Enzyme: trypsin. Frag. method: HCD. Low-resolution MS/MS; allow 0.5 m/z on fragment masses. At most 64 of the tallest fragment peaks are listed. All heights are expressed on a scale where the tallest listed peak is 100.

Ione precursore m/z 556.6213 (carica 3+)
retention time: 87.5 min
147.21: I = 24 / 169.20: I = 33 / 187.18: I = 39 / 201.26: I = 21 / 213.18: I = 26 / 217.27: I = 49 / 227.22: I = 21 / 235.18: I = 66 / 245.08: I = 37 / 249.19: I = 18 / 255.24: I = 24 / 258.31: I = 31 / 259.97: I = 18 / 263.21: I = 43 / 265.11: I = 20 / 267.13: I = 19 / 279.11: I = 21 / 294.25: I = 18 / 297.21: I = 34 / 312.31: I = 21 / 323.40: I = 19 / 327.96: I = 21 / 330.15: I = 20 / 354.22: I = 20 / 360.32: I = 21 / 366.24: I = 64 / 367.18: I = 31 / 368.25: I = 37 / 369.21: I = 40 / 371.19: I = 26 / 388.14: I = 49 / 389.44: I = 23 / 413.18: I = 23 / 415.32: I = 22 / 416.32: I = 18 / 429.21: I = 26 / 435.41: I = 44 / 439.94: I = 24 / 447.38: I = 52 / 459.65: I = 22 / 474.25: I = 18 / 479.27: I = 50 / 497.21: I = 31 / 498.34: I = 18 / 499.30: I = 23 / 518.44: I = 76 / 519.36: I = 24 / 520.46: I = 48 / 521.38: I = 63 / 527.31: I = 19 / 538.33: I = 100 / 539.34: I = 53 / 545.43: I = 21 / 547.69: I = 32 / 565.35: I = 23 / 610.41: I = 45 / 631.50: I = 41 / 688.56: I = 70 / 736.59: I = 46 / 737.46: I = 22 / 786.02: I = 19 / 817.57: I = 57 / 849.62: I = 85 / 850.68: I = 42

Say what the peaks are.
147.21  y1
360.32  y3
447.38  y4
518.44  y5
259.97  y5++
631.50  y6
688.56  y7
817.57  y8
479.27  b4
610.41  b5
227.22  b2-H2O
217.27  a2

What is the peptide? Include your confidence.
IMYAMLQEGLASNVK (confidence 0.99)